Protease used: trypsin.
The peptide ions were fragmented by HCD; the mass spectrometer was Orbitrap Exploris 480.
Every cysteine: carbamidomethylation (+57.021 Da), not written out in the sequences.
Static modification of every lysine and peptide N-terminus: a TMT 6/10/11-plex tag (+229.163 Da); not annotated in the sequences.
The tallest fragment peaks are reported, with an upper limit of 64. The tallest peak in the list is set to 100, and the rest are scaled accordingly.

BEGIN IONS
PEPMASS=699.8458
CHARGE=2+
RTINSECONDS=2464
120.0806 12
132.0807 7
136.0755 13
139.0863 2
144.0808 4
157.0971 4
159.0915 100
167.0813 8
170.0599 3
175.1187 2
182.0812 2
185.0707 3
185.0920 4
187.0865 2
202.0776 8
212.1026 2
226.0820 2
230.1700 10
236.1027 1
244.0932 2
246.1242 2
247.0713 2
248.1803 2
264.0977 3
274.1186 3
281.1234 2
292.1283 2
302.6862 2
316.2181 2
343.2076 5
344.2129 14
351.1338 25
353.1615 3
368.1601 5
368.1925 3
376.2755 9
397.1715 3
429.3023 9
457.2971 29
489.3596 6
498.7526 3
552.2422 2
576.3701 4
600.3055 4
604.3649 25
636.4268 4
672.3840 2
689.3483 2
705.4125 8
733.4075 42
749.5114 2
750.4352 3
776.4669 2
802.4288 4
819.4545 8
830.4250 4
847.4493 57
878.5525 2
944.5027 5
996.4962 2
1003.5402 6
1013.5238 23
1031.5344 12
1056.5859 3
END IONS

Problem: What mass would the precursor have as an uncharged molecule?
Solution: Mass (neutral) 1397.677 Da, computed as (m/z − 1.00728) × 2.

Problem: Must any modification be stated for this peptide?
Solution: No modification to report.

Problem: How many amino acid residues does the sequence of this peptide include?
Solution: Residue count: 9.

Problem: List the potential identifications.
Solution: NIFENPSWY (confidence 0.99)

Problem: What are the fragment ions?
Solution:
mz,ion
120.0806,imm F
136.0755,imm Y
157.0971,int(PS-CO)
159.0915,imm W
167.0813,int(PS-H2O)
182.0812,y1
185.0920,int(PS)
212.1026,int(NP)
226.0820,int(EN-H2O)
230.1700,cleaved tag
244.0932,int(EN)
246.1242,int(SW-CO)
274.1186,int(SW)
316.2181,a1
344.2129,b1
368.1601,y2
429.3023,a2
457.2971,b2
552.2422,y4
576.3701,a3
604.3649,b3
705.4125,a4
733.4075,b4
819.4545,a5
830.4250,b5-NH3
847.4493,b5
944.5027,b6
1003.5402,a7
1013.5238,b7-H2O
1031.5344,b7